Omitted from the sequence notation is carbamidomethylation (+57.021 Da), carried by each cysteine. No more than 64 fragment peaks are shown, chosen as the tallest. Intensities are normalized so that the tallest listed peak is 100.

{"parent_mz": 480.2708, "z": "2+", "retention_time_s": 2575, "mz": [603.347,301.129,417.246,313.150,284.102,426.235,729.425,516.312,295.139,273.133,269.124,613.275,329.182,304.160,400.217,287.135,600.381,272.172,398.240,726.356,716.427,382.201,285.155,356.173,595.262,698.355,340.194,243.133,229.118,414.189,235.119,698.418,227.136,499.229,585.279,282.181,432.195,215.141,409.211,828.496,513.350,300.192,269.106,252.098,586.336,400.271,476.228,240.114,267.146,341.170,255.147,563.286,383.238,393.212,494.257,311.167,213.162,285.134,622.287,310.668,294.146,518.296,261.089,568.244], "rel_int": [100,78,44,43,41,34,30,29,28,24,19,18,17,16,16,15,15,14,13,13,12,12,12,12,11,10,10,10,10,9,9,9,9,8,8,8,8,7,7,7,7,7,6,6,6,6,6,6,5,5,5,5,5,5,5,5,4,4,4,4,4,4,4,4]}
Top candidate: MVESLKPR (0.90)
Mods: none; Intensity explained: 10%; Bonds covered: 7 of 7; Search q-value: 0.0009; Taxon: Arabidopsis thaliana; Observed mass: 958.527 Da; Order not shown by the fragments: none
Fragment annotation: y2-17 at 255.147, y2 at 272.172, y3-17 at 383.238, b7(2+) at 393.212, y3 at 400.271, y4 at 513.350, y5 at 600.381, y6 at 729.425, y7 at 828.496

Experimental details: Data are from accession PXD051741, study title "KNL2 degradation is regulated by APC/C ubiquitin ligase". Organism of origin: Arabidopsis thaliana. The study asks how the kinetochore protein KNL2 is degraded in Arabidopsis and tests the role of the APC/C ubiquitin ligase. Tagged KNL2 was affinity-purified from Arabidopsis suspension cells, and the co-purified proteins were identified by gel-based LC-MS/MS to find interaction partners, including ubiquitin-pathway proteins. The sample: extract: IgG bead affinity purification, in-gel tryptic digest. Protease: trypsin. Spectra were acquired on maXis.